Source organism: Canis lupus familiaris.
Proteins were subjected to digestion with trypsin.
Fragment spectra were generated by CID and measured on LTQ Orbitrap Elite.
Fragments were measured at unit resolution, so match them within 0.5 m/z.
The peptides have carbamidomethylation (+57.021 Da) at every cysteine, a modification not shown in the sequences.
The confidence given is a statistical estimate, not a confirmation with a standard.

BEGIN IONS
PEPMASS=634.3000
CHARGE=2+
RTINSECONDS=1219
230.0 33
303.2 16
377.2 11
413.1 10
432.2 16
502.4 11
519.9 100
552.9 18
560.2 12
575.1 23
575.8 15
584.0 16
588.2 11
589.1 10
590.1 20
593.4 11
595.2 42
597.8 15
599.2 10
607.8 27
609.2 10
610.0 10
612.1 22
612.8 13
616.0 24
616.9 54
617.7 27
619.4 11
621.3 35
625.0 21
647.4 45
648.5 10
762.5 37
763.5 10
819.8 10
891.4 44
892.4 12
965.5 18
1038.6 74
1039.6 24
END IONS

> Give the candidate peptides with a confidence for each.
* TQFEDSKEGAR: 99%

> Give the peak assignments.
519.9 y9++, 1038.6 y9+, 647.4 y6+, 891.4 y8+, 762.5 y7+, 621.3 b5+, 230.0 b2+, 1039.6 y9+ isotope, 965.5 b8+, 584.0 y10++, 303.2 y3+, 432.2 y4+, 892.4 y8+ isotope, 593.4 a5+, 377.2 b3+, 763.5 y7+ isotope, 648.5 y6+ isotope

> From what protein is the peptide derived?
Mucin-1 (MUC1, A0A8C0PE41), residues 403 to 413.

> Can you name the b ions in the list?
b2, b3, b5 and b8.